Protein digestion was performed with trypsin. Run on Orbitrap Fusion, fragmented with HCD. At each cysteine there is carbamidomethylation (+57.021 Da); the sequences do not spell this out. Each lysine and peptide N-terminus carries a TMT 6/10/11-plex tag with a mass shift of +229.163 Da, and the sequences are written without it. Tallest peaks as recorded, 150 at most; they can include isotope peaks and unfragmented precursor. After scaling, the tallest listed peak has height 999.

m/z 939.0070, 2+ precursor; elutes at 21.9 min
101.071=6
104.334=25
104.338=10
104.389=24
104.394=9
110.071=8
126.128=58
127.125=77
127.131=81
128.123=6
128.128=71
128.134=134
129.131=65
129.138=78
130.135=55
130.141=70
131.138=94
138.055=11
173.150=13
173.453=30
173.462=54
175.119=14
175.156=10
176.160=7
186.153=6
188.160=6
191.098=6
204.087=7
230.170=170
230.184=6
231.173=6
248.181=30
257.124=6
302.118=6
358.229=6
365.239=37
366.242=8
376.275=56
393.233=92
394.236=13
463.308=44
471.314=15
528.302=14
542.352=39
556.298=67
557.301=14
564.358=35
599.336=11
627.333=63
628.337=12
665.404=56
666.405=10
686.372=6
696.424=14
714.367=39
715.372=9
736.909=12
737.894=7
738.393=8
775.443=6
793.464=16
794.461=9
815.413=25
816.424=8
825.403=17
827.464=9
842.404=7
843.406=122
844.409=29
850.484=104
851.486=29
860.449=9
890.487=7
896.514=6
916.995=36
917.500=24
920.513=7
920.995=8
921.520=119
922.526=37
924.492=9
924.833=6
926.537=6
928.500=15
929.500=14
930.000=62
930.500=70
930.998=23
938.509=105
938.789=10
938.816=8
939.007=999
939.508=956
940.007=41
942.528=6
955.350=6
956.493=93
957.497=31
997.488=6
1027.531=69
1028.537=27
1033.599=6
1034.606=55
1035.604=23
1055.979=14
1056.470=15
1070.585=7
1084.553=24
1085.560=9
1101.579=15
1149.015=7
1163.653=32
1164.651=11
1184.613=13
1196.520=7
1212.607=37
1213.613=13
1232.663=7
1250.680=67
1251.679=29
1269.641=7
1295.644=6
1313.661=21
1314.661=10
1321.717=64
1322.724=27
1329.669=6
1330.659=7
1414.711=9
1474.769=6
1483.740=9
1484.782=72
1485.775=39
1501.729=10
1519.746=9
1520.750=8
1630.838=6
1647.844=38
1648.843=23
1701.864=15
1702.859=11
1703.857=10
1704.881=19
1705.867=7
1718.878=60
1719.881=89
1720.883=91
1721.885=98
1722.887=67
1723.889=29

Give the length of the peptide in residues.
The peptide has 13 residues.

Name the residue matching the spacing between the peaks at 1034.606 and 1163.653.
The gap amounts to 129.047; the matching residue is glutamate (E) at residue mass 129.043.

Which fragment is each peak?
ion	m/z
imm Q	101.071
reporter	126.128
reporter	127.125
reporter	127.131
reporter	128.123
reporter	128.128
reporter	128.134
reporter	129.131
reporter	129.138
reporter	130.135
reporter	130.141
reporter	131.138
tag ion	230.170
tag ion 13C	231.173
internal AGQ	257.124
a1	365.239
a1 13C	366.242
y1	376.275
b1	393.233
b1 13C	394.236
y2	463.308
a2	528.302
b2	556.298
b2 13C	557.301
y3	564.358
a3	599.336
b3	627.333
b3 13C	628.337
y4	665.404
y4 13C	666.405
a4	686.372
b4	714.367
b4 13C	715.372
y5	793.464
y5 13C	794.461
a5	815.413
a5 13C	816.424
b5-H2O	825.403
b5	843.406
b5 13C	844.409
y6	850.484
y6 13C	851.486
y7	921.520
y7 13C	922.526
a6	928.500
a6 13C	929.500
precursor-H2O^2	930.000
precursor-H2O^2 13C	930.500
precursor-H2O^2 13C2	930.998
precursor^2	939.007
precursor^2 13C	939.508
precursor^2 13C2	940.007
b6	956.493
b6 13C	957.497
b7	1027.531
b7 13C	1028.537
y8	1034.606
y8 13C	1035.604
b8	1084.553
b8 13C	1085.560
y9	1163.653
y9 13C	1164.651
a9	1184.613
b9	1212.607
b9 13C	1213.613
y10-H2O	1232.663
y10	1250.680
y10 13C	1251.679
b10-H2O	1295.644
b10	1313.661
b10 13C	1314.661
y11	1321.717
y11 13C	1322.724
b11	1414.711
b12-H2O	1483.740
y12	1484.782
y12 13C	1485.775
b12	1501.729

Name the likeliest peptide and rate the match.
YYASEIAGQTTSK - near certain

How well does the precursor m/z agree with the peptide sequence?
Expected m/z 939.0065; deviation +0.6 ppm.

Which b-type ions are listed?
b1, b2, b3, b4, b5, b6, b7, b8, b9, b10, b11 and b12.